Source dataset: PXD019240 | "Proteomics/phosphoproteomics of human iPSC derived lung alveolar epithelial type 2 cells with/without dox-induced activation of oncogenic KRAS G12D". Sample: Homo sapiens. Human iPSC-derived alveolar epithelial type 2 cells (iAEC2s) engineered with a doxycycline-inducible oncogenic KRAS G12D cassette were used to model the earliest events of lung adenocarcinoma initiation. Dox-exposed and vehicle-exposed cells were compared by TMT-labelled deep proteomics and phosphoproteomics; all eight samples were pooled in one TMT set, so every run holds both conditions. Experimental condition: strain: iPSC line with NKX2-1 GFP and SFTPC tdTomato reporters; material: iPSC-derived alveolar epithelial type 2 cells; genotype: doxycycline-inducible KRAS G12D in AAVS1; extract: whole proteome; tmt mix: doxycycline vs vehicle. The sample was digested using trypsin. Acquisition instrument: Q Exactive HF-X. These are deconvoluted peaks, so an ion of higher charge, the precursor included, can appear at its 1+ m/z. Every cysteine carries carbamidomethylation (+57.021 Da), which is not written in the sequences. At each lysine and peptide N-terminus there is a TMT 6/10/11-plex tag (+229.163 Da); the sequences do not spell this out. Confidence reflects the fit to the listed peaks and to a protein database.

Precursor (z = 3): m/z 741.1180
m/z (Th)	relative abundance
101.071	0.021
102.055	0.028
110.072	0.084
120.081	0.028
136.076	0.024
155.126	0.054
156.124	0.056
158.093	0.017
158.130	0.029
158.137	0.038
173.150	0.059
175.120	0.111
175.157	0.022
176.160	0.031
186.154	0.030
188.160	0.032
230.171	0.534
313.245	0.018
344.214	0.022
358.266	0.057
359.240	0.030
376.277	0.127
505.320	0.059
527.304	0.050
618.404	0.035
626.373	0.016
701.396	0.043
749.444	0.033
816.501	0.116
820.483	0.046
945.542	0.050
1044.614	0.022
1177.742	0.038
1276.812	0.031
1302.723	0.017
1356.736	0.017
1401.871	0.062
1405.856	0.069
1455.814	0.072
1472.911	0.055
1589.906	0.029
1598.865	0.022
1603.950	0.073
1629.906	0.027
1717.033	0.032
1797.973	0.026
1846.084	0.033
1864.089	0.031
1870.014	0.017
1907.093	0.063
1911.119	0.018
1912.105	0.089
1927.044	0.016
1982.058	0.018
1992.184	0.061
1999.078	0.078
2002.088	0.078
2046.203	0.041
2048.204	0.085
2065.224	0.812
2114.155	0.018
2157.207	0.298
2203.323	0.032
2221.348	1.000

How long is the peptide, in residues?
Residues: 11.

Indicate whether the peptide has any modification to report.
Negative.

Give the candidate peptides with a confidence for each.
NKDEVKAMIEK (0.99)

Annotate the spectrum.
376.28 y1 | 505.32 y2 | 618.40 y3 | 749.44 y4 | 820.48 y5 | 1177.74 y6 | 1276.81 y7 | 1405.86 y8 | 344.21 b1 | 816.50 b3 | 945.54 b4 | 1044.61 b5 | 1401.87 b6 | 1472.91 b7 | 1603.95 b8 | 1717.03 b9 | 1846.08 b10 | 358.27 y1-H2O | 2221.35 prec | 102.06 immonium E | 230.17 tag ion

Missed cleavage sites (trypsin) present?
Missed cleavage count: 2; located after K2 and K6.

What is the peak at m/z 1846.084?
The peak at m/z 1846.084 is b10: the first 10 residues (NKDEVKAMIE), charge 1+.

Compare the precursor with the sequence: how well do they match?
That is an error of -0.1 ppm, since the calculated m/z is 741.1180.